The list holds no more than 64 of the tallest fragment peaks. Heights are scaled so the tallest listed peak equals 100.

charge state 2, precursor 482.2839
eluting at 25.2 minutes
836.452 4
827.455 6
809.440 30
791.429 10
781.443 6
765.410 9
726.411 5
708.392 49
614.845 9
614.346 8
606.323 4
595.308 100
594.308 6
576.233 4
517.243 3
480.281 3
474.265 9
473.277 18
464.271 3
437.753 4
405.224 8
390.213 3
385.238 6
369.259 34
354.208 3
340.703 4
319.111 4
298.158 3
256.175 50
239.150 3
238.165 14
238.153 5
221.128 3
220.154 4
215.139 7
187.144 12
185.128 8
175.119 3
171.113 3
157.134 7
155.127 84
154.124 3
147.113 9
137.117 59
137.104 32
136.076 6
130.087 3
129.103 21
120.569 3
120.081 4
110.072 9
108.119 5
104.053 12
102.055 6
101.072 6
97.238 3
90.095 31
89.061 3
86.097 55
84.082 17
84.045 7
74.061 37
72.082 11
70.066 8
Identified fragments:
y_1 +K[Label:13C(6)15N(2)]: 155.127
y_2 +T: 256.175
y_3 +I: 369.259
y_6 +ELD: 726.411
b_2 +AR[Label:13C(6)15N(4)]: 238.153
b_4 +EL: 480.281
b_5 +D: 595.308
b_5^2: 298.158
b_6 +I: 708.392
b_7 +T: 809.440
b_7^2: 405.224
y_1-H2O: 137.117
y_2-H2O: 238.165
y_2-NH3: 239.150
b_2-NH3: 221.128
b_7-H2O: 791.429
a_7: 781.443
precursor-H2O^2: 473.277
IT-CO internal: 187.144
IT internal: 215.139
imm T: 74.061
imm E-H2O: 84.045
imm L/I: 86.097
imm E: 102.055
Rank 1: AR[Label:13C(6)15N(4)]ELDITK[Label:13C(6)15N(2)]
Conf.: firm
Alternatives: none
Modifications: a heavy SILAC label on R2 and a heavy SILAC label on K8 | Calculated monoisotopic mass: 962.5516 Da | Matched intensity: 67% | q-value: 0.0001 | Organism: Drosophila melanogaster | Precursor neutral mass: 962.553 Da

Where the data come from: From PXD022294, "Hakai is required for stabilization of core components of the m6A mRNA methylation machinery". The sample analysed here came from Drosophila melanogaster. Digestion was done with trypsin. The fragmentation method was HCD, and the measurements were made on Q Exactive Plus.